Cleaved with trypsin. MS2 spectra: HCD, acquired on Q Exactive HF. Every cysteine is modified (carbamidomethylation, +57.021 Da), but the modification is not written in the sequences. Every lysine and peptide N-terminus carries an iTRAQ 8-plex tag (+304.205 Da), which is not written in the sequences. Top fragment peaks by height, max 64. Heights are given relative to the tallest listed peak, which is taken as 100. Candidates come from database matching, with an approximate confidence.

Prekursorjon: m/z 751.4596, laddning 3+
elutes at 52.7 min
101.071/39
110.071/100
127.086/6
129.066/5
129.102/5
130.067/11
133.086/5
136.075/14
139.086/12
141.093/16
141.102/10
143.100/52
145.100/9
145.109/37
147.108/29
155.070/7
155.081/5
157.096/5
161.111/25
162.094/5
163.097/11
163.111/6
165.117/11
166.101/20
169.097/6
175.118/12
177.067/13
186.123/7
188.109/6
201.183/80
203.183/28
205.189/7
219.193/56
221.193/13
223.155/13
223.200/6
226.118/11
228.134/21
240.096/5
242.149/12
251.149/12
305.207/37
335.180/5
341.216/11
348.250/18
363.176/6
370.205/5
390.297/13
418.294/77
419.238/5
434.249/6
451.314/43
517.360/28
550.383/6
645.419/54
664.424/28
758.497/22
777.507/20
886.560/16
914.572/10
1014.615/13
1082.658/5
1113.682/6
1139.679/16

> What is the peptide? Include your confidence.
IVQIQQVGPAHLNVK
Estimated probability: 99%

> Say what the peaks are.
y1 = 451.31, y2 = 550.38, y3 = 664.42, y4 = 777.51, y5 = 914.57, y7 = 1082.66, y8 = 1139.68, b1 = 418.29, b2 = 517.36, b3 = 645.42, b4 = 758.50, b5 = 886.56, b6 = 1014.62, b7 = 1113.68, a1 = 390.30, internal GPA = 226.12, internal VQI = 341.22, internal GPAH = 363.18, internal QIQ = 370.21, internal PAHL = 419.24, Imm-Q = 101.07, Imm-H = 110.07, intact tag = 305.21